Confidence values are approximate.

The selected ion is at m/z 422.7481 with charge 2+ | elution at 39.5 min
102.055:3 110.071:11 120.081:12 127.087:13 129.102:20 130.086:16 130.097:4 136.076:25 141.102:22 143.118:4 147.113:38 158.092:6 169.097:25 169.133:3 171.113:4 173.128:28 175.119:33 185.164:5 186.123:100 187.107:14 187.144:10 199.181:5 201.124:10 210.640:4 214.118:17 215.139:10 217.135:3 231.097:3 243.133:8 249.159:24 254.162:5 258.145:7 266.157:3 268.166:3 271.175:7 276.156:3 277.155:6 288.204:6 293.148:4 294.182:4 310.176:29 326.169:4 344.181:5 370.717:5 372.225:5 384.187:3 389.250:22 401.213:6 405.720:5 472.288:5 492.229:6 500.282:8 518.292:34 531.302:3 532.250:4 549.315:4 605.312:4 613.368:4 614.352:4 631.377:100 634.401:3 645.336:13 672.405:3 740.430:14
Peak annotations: 175.119 y1; 288.204 y2; 389.250 y3; 518.292 y4; 631.377 y5; 214.118 b2; 158.092 y1-NH3; 271.175 y2-NH3; 372.225 y3-NH3; 500.282 y4-H2O; 613.368 y5-H2O; 614.352 y5-NH3; 310.176 b3-NH3; 186.123 a2; 187.144 TI-CO internal; 215.139 TI internal; 231.097 ET internal; 243.133 LE internal; 326.169 LET-H2O internal; 344.181 LET internal; 102.055 immonium E
Peptide: NVLETIR, 0.99
Formula: C36H65N11O12; Monoisotopic mass: 843.4814 Da; Precursor error: +0.3 ppm; Explained intensity: 51%; Cleavages seen: 5 of 6; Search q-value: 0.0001; Taxon: Drosophila melanogaster; Observed mass: 843.482 Da; Stretches of unproven order: N1-V2

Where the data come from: Organism: Drosophila melanogaster. Protein cleavage by trypsin. The fragmentation method was HCD, and the measurements were made on Q Exactive.